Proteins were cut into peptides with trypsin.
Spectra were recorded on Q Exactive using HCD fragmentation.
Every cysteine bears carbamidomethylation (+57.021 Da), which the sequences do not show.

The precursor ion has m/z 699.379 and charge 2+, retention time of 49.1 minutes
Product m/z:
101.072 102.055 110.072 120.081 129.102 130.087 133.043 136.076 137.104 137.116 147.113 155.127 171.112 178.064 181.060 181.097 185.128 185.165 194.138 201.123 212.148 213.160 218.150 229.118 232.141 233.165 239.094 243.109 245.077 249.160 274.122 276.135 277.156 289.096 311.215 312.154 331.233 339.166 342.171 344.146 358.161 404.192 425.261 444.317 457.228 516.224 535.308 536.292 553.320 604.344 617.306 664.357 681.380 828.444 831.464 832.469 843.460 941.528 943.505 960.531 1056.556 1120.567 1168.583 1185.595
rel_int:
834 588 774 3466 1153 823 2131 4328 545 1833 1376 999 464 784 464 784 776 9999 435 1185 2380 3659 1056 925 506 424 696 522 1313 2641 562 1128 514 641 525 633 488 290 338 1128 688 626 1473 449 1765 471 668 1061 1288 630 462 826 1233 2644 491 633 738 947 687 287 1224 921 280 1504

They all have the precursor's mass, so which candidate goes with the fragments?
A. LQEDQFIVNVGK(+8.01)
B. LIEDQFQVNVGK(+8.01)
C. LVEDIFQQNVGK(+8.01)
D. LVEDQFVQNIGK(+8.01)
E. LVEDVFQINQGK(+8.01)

Choice C, LVEDIFQQNVGK(+8.01).

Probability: 0.99
Interpreted peaks: {"y1": 155.13, "y2": 212.15, "y3": 311.22, "y4": 425.26, "y5": 553.32, "y6": 681.38, "y7": 828.44, "y8": 941.53, "y9": 1056.56, "y10": 1185.60, "b2": 213.16, "b4": 457.23, "y1-H2O": 137.12, "y2-H2O": 194.14, "y5-NH3": 536.29, "y6-NH3": 664.36, "b10-H2O": 1168.58, "a2": 185.17, "internal-VE-CO": 201.12, "internal-VE": 229.12, "internal-QN": 243.11, "internal-ED": 245.08, "internal-FQ": 276.14, "internal-VED": 344.15, "internal-EDI": 358.16, "internal-FQQ": 404.19, "Imm-Q": 101.07, "Imm-E": 102.06, "Imm-F": 120.08}